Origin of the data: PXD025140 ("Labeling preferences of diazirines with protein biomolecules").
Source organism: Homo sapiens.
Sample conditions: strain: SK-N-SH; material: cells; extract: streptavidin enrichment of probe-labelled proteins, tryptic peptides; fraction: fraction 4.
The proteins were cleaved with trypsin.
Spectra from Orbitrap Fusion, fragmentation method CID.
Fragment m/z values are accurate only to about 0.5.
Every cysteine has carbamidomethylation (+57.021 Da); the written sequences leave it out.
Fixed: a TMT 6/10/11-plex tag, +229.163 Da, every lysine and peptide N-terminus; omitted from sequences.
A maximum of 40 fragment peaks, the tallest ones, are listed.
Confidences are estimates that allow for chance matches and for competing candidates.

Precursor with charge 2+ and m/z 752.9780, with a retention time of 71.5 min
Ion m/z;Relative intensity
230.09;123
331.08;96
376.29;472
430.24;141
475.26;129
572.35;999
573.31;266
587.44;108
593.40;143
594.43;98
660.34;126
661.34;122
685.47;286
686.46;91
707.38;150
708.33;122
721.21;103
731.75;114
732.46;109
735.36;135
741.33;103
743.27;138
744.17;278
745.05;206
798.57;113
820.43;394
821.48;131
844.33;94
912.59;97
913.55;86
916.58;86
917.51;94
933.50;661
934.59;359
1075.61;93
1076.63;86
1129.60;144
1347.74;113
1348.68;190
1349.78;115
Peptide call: TVYNLLPVK
Probability correct: 99%
PTMs: only the fixed ones
Elemental formula: C66[13C]8H123N13[15N]2O17
Calculated mass: 1503.9430 Da
Error: -1.1 ppm
Matched intensity: 68%
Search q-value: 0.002
Source protein: Alpha-2-macroglobulin (A2M, Q7SIH1)
Protein positions: 617-625
Observed mass: 1503.941 Da
Residues the ladder does not order: none
Assignments: 331.08 (b1) | 376.29 (y1) | 430.24 (b2) | 475.26 (y2) | 572.35 (y3) | 573.31 (y3 M+1) | 593.40 (b3) | 685.47 (y4) | 686.46 (y4 M+1) | 707.38 (b4) | 744.17 (parent-18^2) | 798.57 (y5) | 820.43 (b5) | 821.48 (b5 M+1) | 912.59 (y6) | 916.58 (b6-17) | 933.50 (b6) | 934.59 (b6 M+1) | 1075.61 (y7) | 1129.60 (b8)